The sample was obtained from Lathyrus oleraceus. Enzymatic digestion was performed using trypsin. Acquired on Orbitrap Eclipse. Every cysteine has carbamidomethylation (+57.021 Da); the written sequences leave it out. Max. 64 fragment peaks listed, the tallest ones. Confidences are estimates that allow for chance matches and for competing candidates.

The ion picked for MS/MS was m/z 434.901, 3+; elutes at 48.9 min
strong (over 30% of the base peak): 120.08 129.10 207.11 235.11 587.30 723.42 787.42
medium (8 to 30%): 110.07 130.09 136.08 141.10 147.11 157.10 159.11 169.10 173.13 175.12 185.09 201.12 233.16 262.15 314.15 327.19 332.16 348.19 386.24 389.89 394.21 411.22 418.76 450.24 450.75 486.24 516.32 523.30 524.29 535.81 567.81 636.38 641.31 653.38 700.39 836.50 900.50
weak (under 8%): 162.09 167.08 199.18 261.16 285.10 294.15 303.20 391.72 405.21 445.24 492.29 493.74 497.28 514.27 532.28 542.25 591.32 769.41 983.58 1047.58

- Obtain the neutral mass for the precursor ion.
  M = (m/z − 1.00728) × 3 = 1301.681 Da.

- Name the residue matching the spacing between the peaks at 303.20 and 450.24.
  A difference of 147.04 is observed; it matches methionine (M) with oxidation, residue mass 147.04.

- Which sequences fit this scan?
  APSFLSIHM[Oxidation]GVK, 0.99

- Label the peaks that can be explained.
  120.08: immonium F | 787.42: y(7) | 723.42: y(7)-CH4SO | 129.10: y(1)-H2O | 587.30: y(5) | 836.50: y(8)-CH4SO | 523.30: y(5)-CH4SO | 147.11: y(1) | 141.10: a(2) | 130.09: y(1)-NH3 | 411.22: y(11)^3 | 110.07: immonium H | 900.50: y(8) | 450.75: y(8)^2 | 567.81: y(10)^2 | 386.24: y(4)-CH4SO | 535.81: y(10)-CH4SO^2 | 450.24: y(4) | 700.39: y(6) | 314.15: internal PSF-H2O | 636.38: y(6)-CH4SO | 169.10: b(2) | 394.21: y(7)^2 | 524.29: y(9)^2 | 418.76: y(8)-CH4SO^2 | 262.15: y(5)-CH4SO^2 | 332.16: internal PSF | 348.19: internal SFL | 294.15: y(5)^2 | 303.20: y(3) | 492.29: y(9)-CH4SO^2 | 769.41: y(7)-H2O | 1047.58: y(9) | 532.28: internal PSFLS